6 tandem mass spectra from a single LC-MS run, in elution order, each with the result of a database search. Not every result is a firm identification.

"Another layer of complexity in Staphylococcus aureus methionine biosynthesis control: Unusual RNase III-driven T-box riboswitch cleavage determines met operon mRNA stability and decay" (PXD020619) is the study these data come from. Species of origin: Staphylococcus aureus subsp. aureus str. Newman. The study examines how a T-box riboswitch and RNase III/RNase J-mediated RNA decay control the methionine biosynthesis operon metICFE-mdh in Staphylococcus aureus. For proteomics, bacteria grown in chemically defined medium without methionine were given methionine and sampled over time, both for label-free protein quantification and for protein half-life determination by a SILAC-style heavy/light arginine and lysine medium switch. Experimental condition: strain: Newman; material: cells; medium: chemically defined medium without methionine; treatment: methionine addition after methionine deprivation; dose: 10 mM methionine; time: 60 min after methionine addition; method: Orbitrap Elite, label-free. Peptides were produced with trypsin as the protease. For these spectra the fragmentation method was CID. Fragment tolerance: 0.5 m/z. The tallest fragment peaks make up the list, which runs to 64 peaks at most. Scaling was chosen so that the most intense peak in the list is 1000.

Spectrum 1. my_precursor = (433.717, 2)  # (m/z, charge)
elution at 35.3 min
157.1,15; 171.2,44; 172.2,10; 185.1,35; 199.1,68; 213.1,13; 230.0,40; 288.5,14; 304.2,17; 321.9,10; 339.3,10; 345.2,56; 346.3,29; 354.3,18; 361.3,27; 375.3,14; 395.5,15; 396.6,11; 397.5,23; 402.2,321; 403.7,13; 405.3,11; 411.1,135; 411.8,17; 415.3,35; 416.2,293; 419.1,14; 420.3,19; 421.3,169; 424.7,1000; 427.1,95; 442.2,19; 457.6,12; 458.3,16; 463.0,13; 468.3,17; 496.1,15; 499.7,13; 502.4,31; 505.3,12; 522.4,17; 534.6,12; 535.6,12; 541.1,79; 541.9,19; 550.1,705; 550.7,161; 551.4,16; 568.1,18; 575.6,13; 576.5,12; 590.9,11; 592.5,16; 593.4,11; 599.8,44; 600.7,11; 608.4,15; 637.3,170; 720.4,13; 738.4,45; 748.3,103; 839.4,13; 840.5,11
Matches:
  (+57.02)-ATDFIDK - medium
Interpreted peaks:
  230.0 b2
  345.2 b3
  424.7 precursor-H2O²⁺
  637.3 y5
  738.4 y6

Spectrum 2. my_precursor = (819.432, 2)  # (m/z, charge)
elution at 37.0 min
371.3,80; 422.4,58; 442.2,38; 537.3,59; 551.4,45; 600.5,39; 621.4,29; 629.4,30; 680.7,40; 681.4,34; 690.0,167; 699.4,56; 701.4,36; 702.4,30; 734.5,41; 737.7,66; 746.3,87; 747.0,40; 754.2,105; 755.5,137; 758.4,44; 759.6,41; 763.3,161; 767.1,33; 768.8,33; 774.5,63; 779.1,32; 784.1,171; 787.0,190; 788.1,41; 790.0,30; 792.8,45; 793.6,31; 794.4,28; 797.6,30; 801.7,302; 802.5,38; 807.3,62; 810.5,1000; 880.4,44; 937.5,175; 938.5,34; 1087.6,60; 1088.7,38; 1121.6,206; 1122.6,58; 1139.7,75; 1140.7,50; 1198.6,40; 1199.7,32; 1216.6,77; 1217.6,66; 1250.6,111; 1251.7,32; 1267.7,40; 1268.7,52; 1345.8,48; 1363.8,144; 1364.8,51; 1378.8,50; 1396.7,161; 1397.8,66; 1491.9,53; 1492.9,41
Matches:
  IKEQW(+15.99)GSLEEFKK - fairly high
Interpreted peaks:
  371.3 b3
  422.4 y3
  551.4 y4
  690.0 y11-H2O²⁺
  701.4 b5
  754.2 y12-H2O²⁺
  758.4 b6
  763.3 y12²⁺
  793.6 y6
  810.5 precursor-H2O²⁺
  880.4 y7
  937.5 y8
  938.5 y8 M+1
  1087.6 b9
  1088.7 b9 M+1
  1121.6 y9-H2O
  1139.7 y9
  1140.7 y9 M+1
  1198.6 b10-H2O
  1216.6 b10
  1217.6 b10 M+1
  1250.6 y10-NH3
  1251.7 y10-NH3 M+1
  1267.7 y10
  1345.8 b11-H2O
  1363.8 b11
  1364.8 b11 M+1
  1378.8 y11-H2O
  1396.7 y11
  1397.8 y11 M+1
  1491.9 b12
  1492.9 b12 M+1

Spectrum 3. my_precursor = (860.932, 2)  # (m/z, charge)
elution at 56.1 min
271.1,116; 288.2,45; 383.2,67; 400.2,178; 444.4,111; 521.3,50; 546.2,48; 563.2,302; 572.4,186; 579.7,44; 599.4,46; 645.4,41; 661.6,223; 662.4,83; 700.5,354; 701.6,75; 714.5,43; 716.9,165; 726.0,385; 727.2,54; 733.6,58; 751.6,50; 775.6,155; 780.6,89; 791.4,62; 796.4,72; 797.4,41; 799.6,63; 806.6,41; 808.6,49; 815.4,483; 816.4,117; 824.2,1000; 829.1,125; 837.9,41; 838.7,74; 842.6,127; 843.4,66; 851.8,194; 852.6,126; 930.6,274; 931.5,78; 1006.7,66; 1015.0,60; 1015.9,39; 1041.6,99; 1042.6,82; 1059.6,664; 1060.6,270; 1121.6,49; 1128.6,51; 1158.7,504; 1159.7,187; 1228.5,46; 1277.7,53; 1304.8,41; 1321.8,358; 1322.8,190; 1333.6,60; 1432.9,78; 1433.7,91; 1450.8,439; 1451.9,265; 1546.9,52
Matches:
  (+57.02)-NVEYVEDDKQGVLR - medium
Interpreted peaks:
  271.1 b2
  288.2 y2
  383.2 b3-NH3
  400.2 b3
  444.4 y4
  521.3 y9-H2O²⁺
  546.2 b4-NH3
  563.2 b4
  572.4 y5
  579.7 y10²⁺
  645.4 b5-NH3
  661.6 y11²⁺
  700.5 y6
  701.6 y6 M+1
  716.9 y12-H2O²⁺
  726.0 y12²⁺
  775.6 y13²⁺
  791.4 b6
  815.4 y7
  816.4 y7 M+1
  851.8 precursor-H2O²⁺
  930.6 y8
  931.5 y8 M+1
  1041.6 y9-H2O
  1059.6 y9
  1060.6 y9 M+1
  1158.7 y10
  1159.7 y10 M+1
  1277.7 b10
  1304.8 y11-NH3
  1321.8 y11
  1322.8 y11 M+1
  1433.7 b12 or y12-NH3
  1450.8 y12
  1451.9 y12 M+1
  1546.9 b13

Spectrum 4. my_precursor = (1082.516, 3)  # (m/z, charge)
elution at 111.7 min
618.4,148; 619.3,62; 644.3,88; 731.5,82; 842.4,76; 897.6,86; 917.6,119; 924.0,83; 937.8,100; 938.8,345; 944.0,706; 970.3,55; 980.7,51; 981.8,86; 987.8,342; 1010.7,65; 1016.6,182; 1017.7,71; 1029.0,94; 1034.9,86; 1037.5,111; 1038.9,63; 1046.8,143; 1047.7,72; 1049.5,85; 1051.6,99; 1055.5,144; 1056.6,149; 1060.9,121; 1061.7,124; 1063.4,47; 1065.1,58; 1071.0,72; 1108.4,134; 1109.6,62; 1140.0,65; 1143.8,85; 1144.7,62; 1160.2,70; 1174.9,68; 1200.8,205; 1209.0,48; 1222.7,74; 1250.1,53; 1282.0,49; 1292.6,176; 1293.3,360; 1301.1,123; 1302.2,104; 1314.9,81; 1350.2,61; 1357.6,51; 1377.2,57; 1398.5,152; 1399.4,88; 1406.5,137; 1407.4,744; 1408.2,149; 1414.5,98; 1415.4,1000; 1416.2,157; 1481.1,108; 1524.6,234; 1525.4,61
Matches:
  VVSM(+15.99)PNW(+15.99)NAFEQQSEEYKESVIPSSVTK - low
  VVSM(+15.99)P(+15.99)NWNAFEQQSEEYKESVIPSSVTK - very low
Same sequence; the site is what is uncertain.
Interpreted peaks (first sequence):
  618.4 y6
  619.3 y6 M+1
  644.3 b6
  731.5 y7
  917.6 y9
  938.8 y24³⁺
  970.3 y17²⁺
  987.8 y25³⁺
  1016.6 y26³⁺
  1034.9 y18²⁺
  1046.8 y10
  1047.7 y10 M+1
  1108.4 y19²⁺
  1143.8 y20²⁺
  1174.9 y11
  1200.8 y21²⁺
  1314.9 b22²⁺
  1406.5 b24²⁺
  1407.4 y24²⁺
  1481.1 y25²⁺
  1524.6 y26²⁺

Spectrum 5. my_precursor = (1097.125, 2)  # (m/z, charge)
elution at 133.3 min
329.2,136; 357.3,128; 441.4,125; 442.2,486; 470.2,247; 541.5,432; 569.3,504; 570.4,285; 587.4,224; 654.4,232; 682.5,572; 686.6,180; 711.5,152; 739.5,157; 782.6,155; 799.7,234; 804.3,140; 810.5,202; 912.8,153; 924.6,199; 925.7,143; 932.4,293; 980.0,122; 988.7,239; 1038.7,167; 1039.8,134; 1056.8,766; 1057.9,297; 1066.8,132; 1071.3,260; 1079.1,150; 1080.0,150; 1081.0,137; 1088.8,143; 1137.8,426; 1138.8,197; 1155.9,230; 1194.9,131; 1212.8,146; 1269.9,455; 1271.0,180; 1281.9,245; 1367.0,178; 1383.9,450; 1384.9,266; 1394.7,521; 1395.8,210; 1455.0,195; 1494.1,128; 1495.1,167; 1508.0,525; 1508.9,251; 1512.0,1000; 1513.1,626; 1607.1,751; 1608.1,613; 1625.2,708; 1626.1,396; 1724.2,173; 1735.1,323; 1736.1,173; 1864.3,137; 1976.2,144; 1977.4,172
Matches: no confident match

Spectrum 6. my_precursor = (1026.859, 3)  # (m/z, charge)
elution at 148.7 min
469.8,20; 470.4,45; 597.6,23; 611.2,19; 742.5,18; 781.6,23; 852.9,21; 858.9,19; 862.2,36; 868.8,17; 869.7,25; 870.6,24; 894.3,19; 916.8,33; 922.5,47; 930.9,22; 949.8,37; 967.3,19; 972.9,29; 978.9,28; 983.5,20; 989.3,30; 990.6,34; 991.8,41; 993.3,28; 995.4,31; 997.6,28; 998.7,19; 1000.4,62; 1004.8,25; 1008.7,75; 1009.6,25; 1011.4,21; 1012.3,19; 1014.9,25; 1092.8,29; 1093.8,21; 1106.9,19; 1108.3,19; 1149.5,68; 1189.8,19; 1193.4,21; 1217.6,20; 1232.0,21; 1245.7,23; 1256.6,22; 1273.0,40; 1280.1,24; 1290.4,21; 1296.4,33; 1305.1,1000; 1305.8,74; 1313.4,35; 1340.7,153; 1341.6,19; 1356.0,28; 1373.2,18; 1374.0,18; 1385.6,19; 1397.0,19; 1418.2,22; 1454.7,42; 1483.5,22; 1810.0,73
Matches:
  LGDLAPTLLDLLN(+0.98)VEQPEDM(+15.99)TGESLIKH - low
  LGDLAPTLLDLLNVEQ(+0.98)PEDM(+15.99)TGESLIKH - very low
Same sequence; the site is what is uncertain.
Interpreted peaks (first sequence):
  470.4 b5
  922.5 y16²⁺
  978.9 y17²⁺
  1149.5 y20²⁺
  1217.6 b12-H2O
  1256.6 y22²⁺
  1305.1 y23²⁺
  1340.7 y24²⁺
  1454.7 y26²⁺
  1483.5 y27²⁺